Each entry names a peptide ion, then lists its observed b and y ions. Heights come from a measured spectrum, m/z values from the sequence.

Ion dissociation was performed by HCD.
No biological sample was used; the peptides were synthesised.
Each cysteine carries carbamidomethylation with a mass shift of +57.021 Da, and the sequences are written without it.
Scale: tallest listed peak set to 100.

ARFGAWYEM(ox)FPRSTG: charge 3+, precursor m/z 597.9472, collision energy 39
(177.087 3) <y(2)>
(228.146 10) <b(2)>
(259.140 5) <y(5)²⁺>
(420.220 9) <y(4)>
(426.711 3) <b(7)²⁺>
(432.235 5) <b(4)>
(503.272 45) <b(5)>
(517.273 100) <y(5)>
(664.341 46) <y(6)>
(689.352 60) <b(6)>
(811.377 15) <y(7)>
(852.415 16) <b(7)>
(940.419 11) <y(8)>
(981.458 19) <b(8)>

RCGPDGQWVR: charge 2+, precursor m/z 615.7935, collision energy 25
(175.119 13) <y(1)>
(274.187 8) <y(2)>
(586.240 25) <b(5)>
(588.325 100) <y(4)>
(645.347 29) <y(5)>
(957.400 6) <b(8)>
(1056.468 6) <b(9)>

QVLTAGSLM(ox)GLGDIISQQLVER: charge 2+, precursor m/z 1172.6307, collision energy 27
(175.119 33) <y(1)>
(228.134 50) <b(2)>
(304.162 48) <y(2)>
(341.218 22) <b(3)>
(403.230 33) <y(3)>
(442.266 16) <b(4)>
(513.303 17) <b(5)>
(516.314 16) <y(4)>
(570.325 10) <b(6)>
(644.373 25) <y(5)>
(657.357 13) <b(7)>
(770.441 7) <b(8)>
(772.431 19) <y(6)>
(859.463 100) <y(7)>
(917.476 14) <b(9)>
(972.547 47) <y(8)>
(1002.525 19) <y(19)²⁺>
(1059.067 12) <y(20)²⁺>
(1085.631 27) <y(9)>
(1087.582 28) <b(11)>
(1200.658 15) <y(10)>
(1257.680 97) <y(11)>
(1370.764 12) <y(12)>
(1372.714 11) <b(14)>
(1427.785 84) <y(13)>
(1485.798 8) <b(15)>
(1574.821 40) <y(14)>
(1687.905 13) <y(15)>
(1774.937 9) <y(16)>
(1831.958 24) <y(17)>

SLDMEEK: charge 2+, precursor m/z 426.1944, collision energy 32
(147.113 17) <y(1)>
(201.123 23) <b(2)>
(276.155 32) <y(2)>
(316.150 6) <b(3)>
(382.678 1) <y(6)²⁺>
(405.198 10) <y(3)>
(536.238 26) <y(4)>
(651.265 100) <y(5)>
(764.349 7) <y(6)>